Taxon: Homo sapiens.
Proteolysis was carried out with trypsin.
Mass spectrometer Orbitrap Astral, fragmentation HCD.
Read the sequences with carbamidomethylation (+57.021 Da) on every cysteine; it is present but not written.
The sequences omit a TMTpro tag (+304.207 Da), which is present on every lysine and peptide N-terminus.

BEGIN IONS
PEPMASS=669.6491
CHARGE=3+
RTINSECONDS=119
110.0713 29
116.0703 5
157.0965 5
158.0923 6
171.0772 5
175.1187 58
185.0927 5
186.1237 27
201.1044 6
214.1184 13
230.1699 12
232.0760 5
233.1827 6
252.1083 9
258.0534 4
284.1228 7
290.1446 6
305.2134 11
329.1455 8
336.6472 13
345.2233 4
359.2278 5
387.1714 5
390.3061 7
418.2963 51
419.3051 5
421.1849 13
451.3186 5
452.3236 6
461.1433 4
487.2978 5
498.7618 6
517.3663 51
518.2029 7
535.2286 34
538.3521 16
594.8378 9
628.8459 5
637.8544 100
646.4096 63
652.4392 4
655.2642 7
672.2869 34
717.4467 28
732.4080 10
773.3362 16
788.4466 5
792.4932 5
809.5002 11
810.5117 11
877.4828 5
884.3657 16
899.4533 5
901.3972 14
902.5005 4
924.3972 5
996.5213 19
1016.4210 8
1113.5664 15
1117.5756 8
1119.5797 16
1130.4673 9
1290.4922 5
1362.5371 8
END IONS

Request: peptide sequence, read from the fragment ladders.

Neutral precursor mass: 2005.925 Da, from m/z 669.6491 at charge 3+.

From a start of water plus a proton (19.018), the y ions read from the C-terminal end:
y1 175.1187: +156.1009 = R
y2 290.1446: +115.0259 = D
y3 421.1849: +131.0403 = M
y4 535.2286: +114.0437 = N
y5 672.2869: +137.0583 = H
y6 773.3362: +101.0493 = T
y7 901.3972: +128.0610 = Q
y8 1016.4210: +115.0238 = D
y9 1130.4673: +114.0463 = N
y10 1290.4922: +160.0249 = C(+57.02)
Step from the last y ion to MH+: 716.44 = an unassigned stretch

Stepping through the b ions from the N-terminus, beginning from a proton (1.007):
b1 418.2963: +417.2890 = L/I with the terminal +304.21
b2 517.3663: +99.0700 = V
b3 646.4096: +129.0433 = E
b4 717.4467: +71.0371 = A
b5 877.4828: +160.0361 = C(+57.02)

The match is LVEACNDQTHNMDR (calculated mass 2005.927 Da). Caveat: nothing in these steps tells L from I.

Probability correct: 0.99
Peak annotations:
* 646.4096 = b3
* 175.1187 = y1
* 517.3663 = b2
* 418.2963 = b1
* 672.2869 = y5
* 535.2286 = y4
* 110.0713 = H immonium
* 717.4467 = b4
* 773.3362 = y6
* 884.3657 = y7-NH3
* 901.3972 = y7
* 336.6472 = y5 2+
* 421.1849 = y3
* 305.2134 = cleaved tag
* 1130.4673 = y9
* 252.1083 = internal HN
* 1016.4210 = y8
* 655.2642 = y5-NH3
* 518.2029 = y4-NH3
* 390.3061 = a1
* 158.0923 = y1-NH3
* 290.1446 = y2
* 232.0760 = internal AC
* 877.4828 = b5
* 1290.4922 = y10
* 387.1714 = y6 2+
* 461.1433 = internal ACND